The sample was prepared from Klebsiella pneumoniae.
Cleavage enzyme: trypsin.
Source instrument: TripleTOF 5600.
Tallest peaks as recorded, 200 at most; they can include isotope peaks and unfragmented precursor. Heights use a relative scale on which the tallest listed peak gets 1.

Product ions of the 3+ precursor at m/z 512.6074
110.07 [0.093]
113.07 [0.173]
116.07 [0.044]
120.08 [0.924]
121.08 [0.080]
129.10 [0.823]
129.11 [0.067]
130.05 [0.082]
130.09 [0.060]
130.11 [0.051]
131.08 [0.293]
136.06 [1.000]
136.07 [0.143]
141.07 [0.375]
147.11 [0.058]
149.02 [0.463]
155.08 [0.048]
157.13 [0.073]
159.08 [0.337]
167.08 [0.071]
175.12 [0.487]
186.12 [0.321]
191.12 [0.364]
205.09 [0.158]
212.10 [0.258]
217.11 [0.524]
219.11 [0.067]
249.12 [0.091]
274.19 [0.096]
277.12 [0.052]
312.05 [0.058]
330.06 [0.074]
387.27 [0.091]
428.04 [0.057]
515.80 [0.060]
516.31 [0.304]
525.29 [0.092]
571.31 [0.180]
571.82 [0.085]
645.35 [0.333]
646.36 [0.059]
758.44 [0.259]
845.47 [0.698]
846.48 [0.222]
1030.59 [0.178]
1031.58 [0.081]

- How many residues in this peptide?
  A total of 14 residues.

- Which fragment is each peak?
  120.08 [immonium F]; 845.47 [y7]; 175.12 [y1]; 141.07 [b2-H2O]; 191.12 [internal AF-CO]; 159.08 [b2]; 645.35 [y5]; 186.12 [internal GK]; 516.31 [y4]; 131.08 [a2]; 758.44 [y6]; 212.10 [b3-H2O]; 846.48 [y7 13C]; 571.31 [y10-H2O^2+]; 1030.59 [y9]; 274.19 [y2]; 249.12 [internal FE-CO]; 387.27 [y3]; 571.82 [y10-H2O^2+ 13C]; 121.08 [immonium F 13C]; 219.11 [internal AF]; 515.80 [y9^2+]; 646.36 [y5 13C]; 277.12 [internal FE]

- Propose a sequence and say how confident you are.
  GTAFEGKSLEEIVR
Confidence in the match: secure
Alternatives: n/a

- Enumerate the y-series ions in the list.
  y1, y2, y3, y4, y5, y6, y7 and y9.